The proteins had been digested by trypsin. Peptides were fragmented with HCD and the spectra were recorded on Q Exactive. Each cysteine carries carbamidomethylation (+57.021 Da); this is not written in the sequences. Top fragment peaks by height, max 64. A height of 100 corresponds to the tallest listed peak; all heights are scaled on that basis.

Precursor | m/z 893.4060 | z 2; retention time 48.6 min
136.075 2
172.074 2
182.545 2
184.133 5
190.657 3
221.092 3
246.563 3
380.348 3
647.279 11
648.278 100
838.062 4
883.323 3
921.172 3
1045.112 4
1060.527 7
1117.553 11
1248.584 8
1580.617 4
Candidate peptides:
1. GYESTMGPIDESKESR - 0.90
Calculated monoisotopic mass: 1784.7887 Da
Precursor mass error: +4.9 ppm
Cleavages seen: 4 of 15
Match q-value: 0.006
Neutral mass: 1784.797 Da
Stretches of unproven order: G1-Y2, E3-T5, P8-R16
Annotated peaks: [(136.08, "immonium Y"), (221.09, "b2"), (1060.53, "y9"), (1117.55, "y10"), (1248.58, "y11")]